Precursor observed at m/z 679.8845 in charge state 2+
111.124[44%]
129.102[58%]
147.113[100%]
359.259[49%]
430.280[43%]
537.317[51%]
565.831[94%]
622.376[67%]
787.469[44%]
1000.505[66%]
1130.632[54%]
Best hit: DLGTGKSQNVVIK - confident, 99%
Modified residues: none
Elemental formula: C58H103N17O20
Bond coverage: 6 of 12
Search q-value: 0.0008
Protein match: Chaperone protein DnaK (dnaK, A0A4P9CEY8)
Neutral mass: 1357.754 Da
Annotation: 129.102: y1-H2O+, 147.113: y1+, 359.259: y3+, 537.317: y10++, 565.831: y11++, 622.376: y12++, 787.469: y7+, 1000.505: b10+, 1130.632: y11+

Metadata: Taxon: Eubacterium maltosivorans. Recorded for this sample: material: cells; medium: basal medium with 2.5 g/L peptone and 2.5 g/L yeast extract; time: late exponential phase. Enzyme used for proteolysis: trypsin. Measured on Orbitrap Exploris 480 (HCD).